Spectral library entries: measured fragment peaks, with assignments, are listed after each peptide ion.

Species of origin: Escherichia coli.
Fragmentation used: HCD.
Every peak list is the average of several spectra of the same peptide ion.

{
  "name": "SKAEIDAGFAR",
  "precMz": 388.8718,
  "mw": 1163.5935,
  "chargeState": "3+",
  "masses": [662.29,644.33,636.31,618.30,533.25,531.25,529.30,521.28,501.30,450.25,418.22,416.21,398.20,393.23,376.20,371.23,357.18,287.17,269.16,260.20,251.15,246.16,243.13,242.15,232.14,229.13,228.13,219.11,216.13,215.14,211.12,205.10,201.12,201.09,199.11,198.12,197.13,197.12,191.12,187.14,187.07,181.10,177.10,175.12,173.09,159.09,159.08,158.09,157.13,155.12,147.11,136.08,130.09,129.10,129.07,120.08,116.07,115.09,114.07,112.09,110.07,104.05,102.06,101.07],
  "heights": [12,16,18,6,16,6,8,43,5,86,20,26,7,34,5,18,12,7,8,5,6,45,6,7,11,15,7,6,15,19,12,9,7,11,5,6,5,8,5,11,7,5,13,64,7,30,12,16,14,4,62,21,41,84,6,100,6,6,5,5,83,8,6,6],
  "label": ["","b6","y6","y6-H2O","","","b5","y5","a5","y4","","b4","b4-H2O","y3","y3-NH3","","internal-IDAG","b3","b3-H2O","","","y2","internal-EI","","","y2-NH3","","internal-FA","b2","internal-EI-CO","","internal-GF","","internal-AE","b2-NH3","b2-H2O","","y3(2+)","internal-FA-CO","","internal-DA","","internal-GF-CO","y1","internal-AE-CO","","internal-DA-CO","y1-NH3","","","","","","","internal-AG","F immonium","","","","R-NH3 immonium","","","E immonium","internal-AG-CO"]
}
Probability correct: 99%

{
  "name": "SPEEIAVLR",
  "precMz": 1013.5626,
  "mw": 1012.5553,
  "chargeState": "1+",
  "masses": [996.54,995.55,983.54,740.56,726.37,724.92,700.43,627.30,609.28,571.39,556.26,555.31,443.17,387.27,356.14,288.20,271.18,229.15,201.74,185.09,175.12,163.62,157.11,154.22,143.84,126.79,122.72,112.62,112.61,112.09,101.07,97.37,95.17,92.32,86.10,72.08,70.07],
  "heights": [9,23,37,5,18,5,30,37,5,40,26,6,28,6,5,7,6,9,4,6,100,4,4,4,4,4,4,47,16,5,5,27,4,4,7,4,25],
  "label": ["precursor-NH3","precursor-H2O","","","b7","","y6","b6","b6-H2O","y5","b5","","b4","y3","internal-PEE","y2","","","","b2","y1","","y1-H2O","","","","","","","R-NH3 immonium","","","","","L/I immonium","V immonium","P immonium"]
}
Probability correct: 99%

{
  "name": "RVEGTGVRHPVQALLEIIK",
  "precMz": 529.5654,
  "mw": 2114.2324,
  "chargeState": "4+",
  "masses": [927.59,910.56,871.99,863.48,855.48,813.46,807.46,799.53,750.92,742.41,736.93,728.50,694.38,680.38,668.39,658.86,650.36,615.41,594.83,580.84,555.31,545.80,540.34,538.29,537.30,502.32,496.77,488.26,482.78,473.77,466.76,463.26,455.29,439.58,428.24,427.25,420.25,409.25,406.74,387.56,385.22,373.28,331.52,325.19,298.21,260.20,229.12,215.14,213.16,201.12,200.10,199.18,197.13,187.14,185.16,185.13,175.12,173.13,169.13,169.10,159.09,157.13,155.08,147.11],
  "heights": [20,13,27,7,9,6,18,19,17,6,6,13,23,15,18,16,16,22,50,35,6,4,6,7,5,13,100,10,16,4,4,18,8,21,35,8,7,5,7,84,9,9,7,5,3,16,8,11,11,10,3,12,12,7,15,9,13,8,29,4,6,9,3,23],
  "label": ["y8","y8-NH3","b16(2+)","b16-NH3(2+)","b8","","b15(2+)","y7","b14(2+)","b14-NH3(2+)","","y6","b13(2+)","","","b12(2+)","","y5","b11(2+)","","","","","","","y4","b9(2+)","b9-NH3(2+)","","","","b13(3+)","y8-H2O(2+)","b12(3+)","b8(2+)","internal-ALLE","","","","","b3","y3","b9(3+)","internal-PVQ","internal-ALL","y2","internal-VE","","","internal-VE-CO","internal-QA","","internal-PV","y3(2+)","","internal-AL","","","internal-PV-CO","","","internal-AL-CO","","y1"]
}
Probability correct: 99%

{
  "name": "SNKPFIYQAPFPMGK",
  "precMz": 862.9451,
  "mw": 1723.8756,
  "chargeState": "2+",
  "masses": [1395.72,1298.67,1293.67,1151.59,1049.54,1038.51,1032.52,965.50,875.45,858.42,854.44,850.45,848.47,762.41,747.39,721.38,698.36,692.37,687.38,676.35,579.30,574.30,521.28,486.31,432.23,427.23,414.22,410.20,363.17,360.19,358.21,335.18,330.18,313.15,312.17,295.14,292.13,286.12,246.13,243.15,229.16,226.16,226.12,217.14,209.09,208.11,204.13,202.08,201.11,186.12,185.06,175.12,147.11,136.08,130.09,129.10,120.08],
  "heights": [43,6,5,8,4,20,2,3,5,6,5,3,2,7,18,4,4,2,5,37,4,4,3,3,50,3,5,3,3,4,10,5,5,12,6,10,3,3,2,5,5,3,32,8,3,4,16,7,3,3,2,6,6,5,3,100,5],
  "label": ["y12","y11","b11","y10","b9","y9","b9-NH3","","y8","y8-NH3","precursor-NH3(2+)","b7","","y13(2+)","y7","","y12(2+)","","b6","y6","y5","b5","internal-PFIY","internal-KPFI","y4","b4","y4-H2O","b4-NH3","internal-YQA","","internal-PFI","y3","b3","b3-NH3","b3-H2O","","internal-YQ","internal-PMG","","internal-NK","","internal-KP","","","","","y2","b2","","y2-H2O","b2-NH3","","y1","Y immonium","y1-NH3","y1-H2O","F immonium"]
}
Probability correct: 99%